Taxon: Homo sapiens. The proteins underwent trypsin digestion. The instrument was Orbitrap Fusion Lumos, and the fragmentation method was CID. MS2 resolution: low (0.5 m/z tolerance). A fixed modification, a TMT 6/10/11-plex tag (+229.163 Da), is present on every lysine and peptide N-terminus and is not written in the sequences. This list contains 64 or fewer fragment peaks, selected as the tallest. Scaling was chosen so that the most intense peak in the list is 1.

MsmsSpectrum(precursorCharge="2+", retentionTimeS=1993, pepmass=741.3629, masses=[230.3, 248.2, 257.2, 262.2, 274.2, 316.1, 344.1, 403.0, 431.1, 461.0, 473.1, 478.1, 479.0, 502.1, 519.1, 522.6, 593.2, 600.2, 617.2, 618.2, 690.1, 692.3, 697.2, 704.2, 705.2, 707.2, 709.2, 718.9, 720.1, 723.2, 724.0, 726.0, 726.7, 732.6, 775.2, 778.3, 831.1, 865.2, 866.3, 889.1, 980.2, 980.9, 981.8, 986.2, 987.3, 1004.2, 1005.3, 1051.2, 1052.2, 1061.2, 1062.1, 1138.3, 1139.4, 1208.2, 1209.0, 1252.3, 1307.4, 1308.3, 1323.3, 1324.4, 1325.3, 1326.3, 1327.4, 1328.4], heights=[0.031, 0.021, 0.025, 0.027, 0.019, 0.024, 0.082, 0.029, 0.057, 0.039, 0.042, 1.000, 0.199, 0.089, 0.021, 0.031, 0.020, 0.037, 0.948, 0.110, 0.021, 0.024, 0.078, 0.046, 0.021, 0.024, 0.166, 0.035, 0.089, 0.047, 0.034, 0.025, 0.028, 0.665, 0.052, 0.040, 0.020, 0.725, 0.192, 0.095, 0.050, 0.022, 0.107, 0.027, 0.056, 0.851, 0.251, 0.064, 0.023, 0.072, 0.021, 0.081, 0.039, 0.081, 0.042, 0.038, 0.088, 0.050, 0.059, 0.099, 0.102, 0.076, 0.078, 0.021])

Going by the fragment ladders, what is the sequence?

Neutral precursor mass: 1480.711 Da, from m/z 741.3629 at charge 2+.

Start at 19.018 (water plus a proton) and follow the y series from the C-terminus:
y 478.1: +459.1 = an unread stretch
y 593.2: +115.1 = D
y 707.2: +114.0 = N
y 778.3: +71.1 = A
y 865.2: +86.9 = S
y 980.2: +115.0 = D
y 1051.2: +71.0 = A
y 1138.3: +87.1 = S
From: last y ion; to: whole peptide (MH+); difference: 343.4 = N with the terminal +229.16

b ladder, read from the N-terminal end, beginning with a proton (1.007):
b1 344.1: +343.1 = N with the terminal +229.16
b2 431.1: +87.0 = S
b3 502.1: +71.0 = A
b4 617.2: +115.1 = D
b5 704.2: +87.0 = S
b6 775.2: +71.0 = A
b7 889.1: +113.9 = N
b8 1004.2: +115.1 = D
b9 1061.2: +57.0 = G
b10 1208.2: +147.0 = F
b11 1307.4: +99.2 = V
Last b -> MH+ - H2O (whole peptide): 156.3 = R

Match = NSADSANDGFVR, mass (calc.) = 1480.711 Da.

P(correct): 0.99
What each peak is: y4 (478.1) | y5 (593.2) | y6 (707.2) | y7 (778.3) | y8 (865.2) | y9 (980.2) | y10 (1051.2) | y11 (1138.3) | b1 (344.1) | b2 (431.1) | b3 (502.1) | b4 (617.2) | b5 (704.2) | b6 (775.2) | b7 (889.1) | b8 (1004.2) | b9 (1061.2) | b10 (1208.2) | b11 (1307.4) | y4-NH3 (461.0) | y6-NH3 (690.1) | b4-NH3 (600.2) | b8-H2O (986.2) | b8-NH3 (987.3) | a1 (316.1) | prec-H2O^2 (732.6) | y4 M+1 (479.0) | b4 M+1 (618.2) | b5 M+1 (705.2) | y8 M+1 (866.3) | b8 M+1 (1005.3) | y10 M+1 (1052.2) | b9 M+1 (1062.1) | y11 M+1 (1139.4) | b10 M+1 (1209.0) | b11 M+1 (1308.3)